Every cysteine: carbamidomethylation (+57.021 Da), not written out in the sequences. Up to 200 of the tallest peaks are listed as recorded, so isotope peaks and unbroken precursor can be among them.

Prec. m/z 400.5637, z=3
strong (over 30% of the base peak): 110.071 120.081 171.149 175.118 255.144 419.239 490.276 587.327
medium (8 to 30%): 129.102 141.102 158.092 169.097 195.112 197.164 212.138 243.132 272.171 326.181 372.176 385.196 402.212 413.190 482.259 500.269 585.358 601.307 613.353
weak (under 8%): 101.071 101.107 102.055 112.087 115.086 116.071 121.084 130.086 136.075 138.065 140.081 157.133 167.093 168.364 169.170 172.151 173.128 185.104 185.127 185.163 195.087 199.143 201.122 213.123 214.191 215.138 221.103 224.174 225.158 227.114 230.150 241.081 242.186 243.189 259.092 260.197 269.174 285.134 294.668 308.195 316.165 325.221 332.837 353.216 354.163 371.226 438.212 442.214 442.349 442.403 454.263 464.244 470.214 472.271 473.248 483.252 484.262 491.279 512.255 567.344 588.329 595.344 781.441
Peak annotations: 587.327 y5 | 490.276 y4 | 120.081 imm. F | 255.144 y2-NH3 | 175.118 y1 | 419.239 y3 | 272.171 y2 | 169.097 int PA | 500.269 b4 | 141.102 int PA-CO | 613.353 b5 | 372.176 int LEE | 482.259 b4-H2O | 243.132 int LE | 158.092 y1-NH3 | 585.358 a5 | 402.212 y3-NH3 | 353.216 b3-H2O | 259.092 int EE | 242.186 b2 | 215.138 int LE-CO | 472.271 a4 | 102.055 imm. E | 112.087 imm. R-NH3 | 225.158 b2-NH3 | 595.344 b5-H2O | 371.226 b3 | 491.279 y4 M+1 | 224.174 b2-H2O | 214.191 a2 | 473.248 y4-NH3 | 588.329 y5 M+1 | 121.084 imm. F M+1 | 241.081 int EE-H2O | 101.107 a1 | 781.441 b7 | 316.165 int PAF | 354.163 int LEE-H2O | 243.189 b2 M+1
Best candidate: KLEEIPAFPR
Probability correct: 0.99
Next best: none close
Elemental formula: C56H90N14O15; Mass error: -1.4 ppm; Intensity explained: 62%; Source protein: Uncharacterized protein (HMPREF9195_00382, A0AA87TFM0); Location: 619-628; Precursor neutral mass: 1198.669 Da; Residues whose order the peaks leave open: K1-L2

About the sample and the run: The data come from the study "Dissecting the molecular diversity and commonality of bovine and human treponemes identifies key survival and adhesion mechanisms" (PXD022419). Protease used: trypsin. Measured on Q Exactive.